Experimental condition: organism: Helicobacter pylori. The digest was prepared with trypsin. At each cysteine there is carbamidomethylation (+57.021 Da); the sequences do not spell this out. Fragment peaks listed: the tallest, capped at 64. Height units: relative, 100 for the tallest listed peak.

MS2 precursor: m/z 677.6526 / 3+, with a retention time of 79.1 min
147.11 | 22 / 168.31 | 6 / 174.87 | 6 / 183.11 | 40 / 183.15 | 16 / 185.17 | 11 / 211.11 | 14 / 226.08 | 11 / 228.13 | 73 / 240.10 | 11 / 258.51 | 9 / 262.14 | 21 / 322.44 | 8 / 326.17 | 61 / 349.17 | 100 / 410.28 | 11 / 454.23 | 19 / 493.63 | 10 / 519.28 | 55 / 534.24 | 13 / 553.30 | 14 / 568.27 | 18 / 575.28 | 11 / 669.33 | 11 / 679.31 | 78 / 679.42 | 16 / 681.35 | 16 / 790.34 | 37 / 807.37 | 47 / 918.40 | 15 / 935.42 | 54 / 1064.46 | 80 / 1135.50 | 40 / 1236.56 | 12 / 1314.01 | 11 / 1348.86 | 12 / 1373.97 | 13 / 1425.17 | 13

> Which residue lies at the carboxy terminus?
Lysine (K)

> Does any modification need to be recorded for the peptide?
Modifications to report: none.

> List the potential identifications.
INPLDQNTAEQQCGISDK
P(correct): 99%

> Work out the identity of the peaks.
147.11,y1
211.11,b2-NH3
228.13,b2
262.14,y2
326.17,int. PLD
349.17,y3
454.23,int. PLDQ
519.28,y5
553.30,b5
568.27,int. PLDQN
679.31,y6
681.35,b6
790.34,y7-NH3
807.37,y7
918.40,y8-NH3
935.42,y8
1064.46,y9
1135.50,y10
1236.56,y11

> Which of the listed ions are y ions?
y1, y2, y3, y5, y6, y7, y8, y9, y10 and y11.

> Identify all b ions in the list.
b2, b5 and b6.